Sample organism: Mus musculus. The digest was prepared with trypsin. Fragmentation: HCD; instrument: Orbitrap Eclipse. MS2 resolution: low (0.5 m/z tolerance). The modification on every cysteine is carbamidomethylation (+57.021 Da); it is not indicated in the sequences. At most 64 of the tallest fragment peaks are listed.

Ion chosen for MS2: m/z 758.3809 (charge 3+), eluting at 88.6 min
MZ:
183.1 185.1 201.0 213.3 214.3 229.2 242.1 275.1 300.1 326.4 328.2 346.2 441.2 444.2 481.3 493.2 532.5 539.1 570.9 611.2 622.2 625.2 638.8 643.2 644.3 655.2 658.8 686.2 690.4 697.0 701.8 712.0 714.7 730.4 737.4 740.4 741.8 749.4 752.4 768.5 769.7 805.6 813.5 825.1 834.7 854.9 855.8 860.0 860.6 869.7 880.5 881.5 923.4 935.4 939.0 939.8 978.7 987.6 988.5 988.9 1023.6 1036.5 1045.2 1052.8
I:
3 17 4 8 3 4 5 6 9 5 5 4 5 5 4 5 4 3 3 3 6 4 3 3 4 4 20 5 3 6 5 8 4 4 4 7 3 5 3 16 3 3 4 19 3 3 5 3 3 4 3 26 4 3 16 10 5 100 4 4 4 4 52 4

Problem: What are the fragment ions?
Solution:
- y3, 275.1
- y4, 346.2
- y5, 493.2
- y6, 622.2
- y7, 737.4
- y9, 923.4
- y13++, 712.0
- y14++, 768.5
- y15++, 825.1
- y16++, 881.5
- y17++, 939.0
- y18++, 987.6
- y18+++, 658.8
- y19++, 1045.2
- b2, 185.1
- b3, 300.1
- y4-H2O, 328.2

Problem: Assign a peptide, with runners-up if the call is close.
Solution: ALDPDLLLLRDDGEDEFAGAK
Est. probability: 99%
Competing matches: none

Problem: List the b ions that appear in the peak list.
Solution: b2 and b3.

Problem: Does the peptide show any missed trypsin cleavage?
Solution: missed=1; after R10.